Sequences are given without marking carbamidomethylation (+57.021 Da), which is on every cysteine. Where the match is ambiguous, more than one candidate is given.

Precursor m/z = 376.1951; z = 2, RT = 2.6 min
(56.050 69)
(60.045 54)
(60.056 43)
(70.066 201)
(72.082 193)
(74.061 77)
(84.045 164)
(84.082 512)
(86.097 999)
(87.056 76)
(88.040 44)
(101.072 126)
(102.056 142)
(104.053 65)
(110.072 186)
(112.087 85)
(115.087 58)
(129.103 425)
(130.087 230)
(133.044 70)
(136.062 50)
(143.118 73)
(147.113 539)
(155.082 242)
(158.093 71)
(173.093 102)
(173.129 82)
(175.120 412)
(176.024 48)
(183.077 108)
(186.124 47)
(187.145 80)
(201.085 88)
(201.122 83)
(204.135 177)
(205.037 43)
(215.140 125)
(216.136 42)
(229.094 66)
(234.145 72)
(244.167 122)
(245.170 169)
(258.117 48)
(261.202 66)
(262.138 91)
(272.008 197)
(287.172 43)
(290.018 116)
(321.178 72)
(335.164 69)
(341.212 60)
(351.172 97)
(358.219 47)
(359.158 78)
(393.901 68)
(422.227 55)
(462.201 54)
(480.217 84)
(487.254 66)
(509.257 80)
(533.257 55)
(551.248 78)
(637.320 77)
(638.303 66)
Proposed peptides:
- LESTSSK (prob. 0.99)
Mods: none; Calculated mass: 750.3759 Da; Backbone bonds with an ion: 6 of 6; From protein: E3 ubiquitin-protein ligase RBBP6 (RBBP6, Q7Z6E9); Observed mass: 750.376 Da; Residues whose order the peaks leave open: none
Ions assigned: y1+ +K = 147.113; y2+ +S = 234.145; y3+ +S = 321.178; y4+ +T = 422.227; y5+ +S = 509.257; y6+ +E = 638.303; y1-H2O+ = 129.103; y1-NH3+ = 130.087; y2-H2O+ = 216.136; a2+ = 215.140; imm(S) = 60.045; imm(T) = 74.061; imm(E-H2O) = 84.045; imm(K-NH3) = 84.082; imm(L/I) = 86.097; imm(E) = 102.056

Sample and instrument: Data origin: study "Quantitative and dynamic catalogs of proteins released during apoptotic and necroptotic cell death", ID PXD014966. Sampled organism(s): Homo sapiens. The study maps proteins released by human myeloid cells undergoing TNF-induced apoptosis or necroptosis using label-free proteomics in time-course experiments. These runs are total proteomes of cells treated with vehicle, a caspase inhibitor, or TNF plus a SMAC mimetic for 1 to 7 hours. Sample conditions: time: 1 h; method: label-free. Digest: trypsin. These are HCD spectra.